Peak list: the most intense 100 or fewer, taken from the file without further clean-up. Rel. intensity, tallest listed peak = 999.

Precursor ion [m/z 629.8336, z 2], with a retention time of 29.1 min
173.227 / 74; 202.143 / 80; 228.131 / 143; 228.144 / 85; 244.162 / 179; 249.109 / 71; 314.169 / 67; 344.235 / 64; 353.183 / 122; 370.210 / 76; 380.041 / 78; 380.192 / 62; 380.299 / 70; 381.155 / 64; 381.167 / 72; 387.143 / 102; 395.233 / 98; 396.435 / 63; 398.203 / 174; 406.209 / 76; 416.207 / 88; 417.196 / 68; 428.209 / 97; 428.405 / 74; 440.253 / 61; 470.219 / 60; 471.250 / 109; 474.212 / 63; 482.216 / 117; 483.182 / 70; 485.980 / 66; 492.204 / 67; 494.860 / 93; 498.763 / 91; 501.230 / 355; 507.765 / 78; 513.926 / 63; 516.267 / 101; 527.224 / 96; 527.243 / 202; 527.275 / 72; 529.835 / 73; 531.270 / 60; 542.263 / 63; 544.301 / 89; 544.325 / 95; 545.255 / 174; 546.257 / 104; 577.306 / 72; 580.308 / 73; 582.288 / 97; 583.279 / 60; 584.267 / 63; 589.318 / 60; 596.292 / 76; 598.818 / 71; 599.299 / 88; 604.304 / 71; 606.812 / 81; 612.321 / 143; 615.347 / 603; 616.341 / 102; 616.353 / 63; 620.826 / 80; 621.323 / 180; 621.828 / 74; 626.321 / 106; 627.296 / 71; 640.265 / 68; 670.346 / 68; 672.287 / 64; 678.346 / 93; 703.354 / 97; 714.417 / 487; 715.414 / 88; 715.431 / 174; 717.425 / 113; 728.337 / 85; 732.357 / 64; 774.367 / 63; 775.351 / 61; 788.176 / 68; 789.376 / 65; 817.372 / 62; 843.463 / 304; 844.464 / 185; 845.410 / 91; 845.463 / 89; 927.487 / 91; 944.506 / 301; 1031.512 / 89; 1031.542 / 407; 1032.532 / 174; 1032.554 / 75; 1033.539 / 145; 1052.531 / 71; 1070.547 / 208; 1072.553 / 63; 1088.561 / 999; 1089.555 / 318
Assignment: (+57.02)-LGSTEVASNVPK
Reliability: 0.80
Lower-ranked matches: none found
Measured neutral mass: 1257.653 Da
Matched peaks: 228.13 is b(2); 244.16 is y(2); 398.20 is b(4)-H2O; 416.21 is b(4); 417.20 is int(STEV); 440.25 is y(4)-NH3; 507.77 is y(10)-NH3²⁺; 516.27 is y(10)²⁺; 527.24 is b(5)-H2O; 527.28 is y(5)-NH3; 544.30 is y(5); 545.26 is b(5); 546.26 is b(5) M+1; 615.35 is y(6); 616.35 is y(6) M+1; 620.83 is prec-H2O²⁺; 621.32 is prec-NH3²⁺; 621.83 is prec-NH3²⁺ M+1; 626.32 is b(6)-H2O; 714.42 is y(7); 715.41 is y(7) M+1; 843.46 is y(8); 844.46 is y(8) M+1; 845.46 is y(8) M+2; 927.49 is y(9)-NH3; 944.51 is y(9); 1031.54 is y(10); 1032.55 is y(10) M+1; 1070.55 is y(11)-H2O; 1088.56 is y(11); 1089.56 is y(11) M+1

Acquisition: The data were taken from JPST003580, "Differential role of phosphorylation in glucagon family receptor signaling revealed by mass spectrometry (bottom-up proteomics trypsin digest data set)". Taxon: Homo sapiens. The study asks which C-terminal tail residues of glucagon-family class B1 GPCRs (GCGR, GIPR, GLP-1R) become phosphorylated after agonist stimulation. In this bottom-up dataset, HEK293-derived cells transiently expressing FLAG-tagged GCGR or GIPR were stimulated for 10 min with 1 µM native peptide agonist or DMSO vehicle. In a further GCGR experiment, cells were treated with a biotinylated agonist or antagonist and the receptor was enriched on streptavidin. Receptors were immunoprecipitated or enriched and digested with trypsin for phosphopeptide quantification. Recorded for this sample: strain: FreeStyle 293-F; material: cells; treatment: biotinylated GCGR agonist; dose: 1 µM; time: 10 min. Enzyme: trypsin.